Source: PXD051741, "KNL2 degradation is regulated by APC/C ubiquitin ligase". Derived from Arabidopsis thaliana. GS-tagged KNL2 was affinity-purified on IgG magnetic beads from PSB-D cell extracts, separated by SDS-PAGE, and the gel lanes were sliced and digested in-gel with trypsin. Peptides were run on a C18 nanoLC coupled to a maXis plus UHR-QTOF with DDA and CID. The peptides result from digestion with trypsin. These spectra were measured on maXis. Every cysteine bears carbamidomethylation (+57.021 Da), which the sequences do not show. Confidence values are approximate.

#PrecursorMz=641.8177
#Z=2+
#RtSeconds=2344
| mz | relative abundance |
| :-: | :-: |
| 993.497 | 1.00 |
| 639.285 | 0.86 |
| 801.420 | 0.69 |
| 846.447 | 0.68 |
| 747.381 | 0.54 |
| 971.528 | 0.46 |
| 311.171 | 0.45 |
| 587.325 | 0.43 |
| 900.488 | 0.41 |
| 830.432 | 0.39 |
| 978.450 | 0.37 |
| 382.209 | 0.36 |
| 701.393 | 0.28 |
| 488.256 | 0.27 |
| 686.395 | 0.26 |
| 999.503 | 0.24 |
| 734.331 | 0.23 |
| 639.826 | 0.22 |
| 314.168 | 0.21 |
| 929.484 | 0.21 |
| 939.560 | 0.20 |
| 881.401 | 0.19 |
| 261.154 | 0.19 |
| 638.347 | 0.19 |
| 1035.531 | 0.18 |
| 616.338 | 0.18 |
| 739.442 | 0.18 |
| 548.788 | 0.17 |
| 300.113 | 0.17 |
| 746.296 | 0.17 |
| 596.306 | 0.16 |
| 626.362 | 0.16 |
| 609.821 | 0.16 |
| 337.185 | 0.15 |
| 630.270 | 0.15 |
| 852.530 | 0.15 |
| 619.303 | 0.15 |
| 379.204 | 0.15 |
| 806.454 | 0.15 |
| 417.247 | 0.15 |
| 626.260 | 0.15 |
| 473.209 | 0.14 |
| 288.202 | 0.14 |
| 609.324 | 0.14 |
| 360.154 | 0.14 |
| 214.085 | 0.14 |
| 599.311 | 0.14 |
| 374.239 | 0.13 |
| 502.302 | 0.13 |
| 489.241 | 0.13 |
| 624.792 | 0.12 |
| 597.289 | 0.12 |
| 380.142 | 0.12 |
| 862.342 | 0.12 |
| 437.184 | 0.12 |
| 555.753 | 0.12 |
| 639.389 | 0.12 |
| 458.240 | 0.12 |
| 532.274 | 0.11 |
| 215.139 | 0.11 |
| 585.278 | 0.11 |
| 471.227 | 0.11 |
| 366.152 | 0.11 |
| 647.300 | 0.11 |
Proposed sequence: AAFM(ox)VMNQLGGK, confident
Molecular formula: C55H91N15O16S2 | Calculated mass: 1281.6210 Da | Bonds covered: 7 of 11 | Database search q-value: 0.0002 | Residues whose order the peaks leave open: A1-F3, G10-K12
Fragment matches:
| m/z | ion |
|---|---|
| 261.154 | y3 |
| 374.239 | y4 |
| 437.184 | b4 |
| 502.302 | y5 |
| 599.311 | y6-NH3 |
| 609.821 | precursor-CH4SO++ |
| 616.338 | y6 |
| 747.381 | y7 |
| 846.447 | y8 |
| 929.484 | y9-CH4SO |
| 993.497 | y9 |